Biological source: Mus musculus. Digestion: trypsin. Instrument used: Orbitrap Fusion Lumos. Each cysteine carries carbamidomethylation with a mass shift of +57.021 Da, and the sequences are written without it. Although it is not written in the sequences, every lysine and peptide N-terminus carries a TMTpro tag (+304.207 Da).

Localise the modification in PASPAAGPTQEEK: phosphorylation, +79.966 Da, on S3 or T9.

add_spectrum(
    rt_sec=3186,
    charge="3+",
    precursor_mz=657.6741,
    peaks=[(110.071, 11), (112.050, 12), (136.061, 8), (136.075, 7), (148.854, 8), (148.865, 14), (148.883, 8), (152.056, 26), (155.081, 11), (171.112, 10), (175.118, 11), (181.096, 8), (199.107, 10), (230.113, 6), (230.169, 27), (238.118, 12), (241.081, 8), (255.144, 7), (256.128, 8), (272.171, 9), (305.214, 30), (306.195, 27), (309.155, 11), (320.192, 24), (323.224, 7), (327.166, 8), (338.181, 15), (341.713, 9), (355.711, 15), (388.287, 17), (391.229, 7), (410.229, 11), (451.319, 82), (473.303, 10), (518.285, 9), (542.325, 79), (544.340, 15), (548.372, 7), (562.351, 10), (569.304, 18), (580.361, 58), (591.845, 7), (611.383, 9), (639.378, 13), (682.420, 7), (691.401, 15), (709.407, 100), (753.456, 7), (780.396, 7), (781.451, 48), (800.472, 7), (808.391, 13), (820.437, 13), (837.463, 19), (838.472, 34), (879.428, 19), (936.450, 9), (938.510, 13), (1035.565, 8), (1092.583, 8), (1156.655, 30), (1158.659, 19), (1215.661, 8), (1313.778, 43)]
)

The site of modification is S3; the peptide is PAS(ph)PAAGPTQEEK. The site that agrees with b5+ at 808.391, b6+ at 879.428 and y5+ at 938.510 is S3 and not T9.

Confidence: confident
Labelled peaks: 709.407 is y3+ | 451.319 is y1+ | 542.325 is b3-H3PO4+ | 580.361 is y2+ | 781.451 is b6-H3PO4+ | 838.472 is b7-H3PO4+ | 305.214 is tag ion | 879.428 is b6+ | 837.463 is y4+ | 639.378 is b4-H3PO4+ | 808.391 is b5+ | 820.437 is y4-NH3+ | 938.510 is y5+ | 238.118 is internal GPT-H2O | 155.081 is internal GP | 410.229 is y4-H2O++ | 309.155 is internal PTQ-H2O | 171.112 is internal PT-CO | 473.303 is b2+ | 562.351 is y2-H2O+ | 199.107 is internal PT | 936.450 is b7+ | 518.285 is y6++ | 1092.583 is y7+ | 181.096 is internal PT-H2O | 327.166 is internal PTQ | 256.128 is internal GPT | 1035.565 is y6+ | 780.396 is a5+ | 230.113 is internal TQ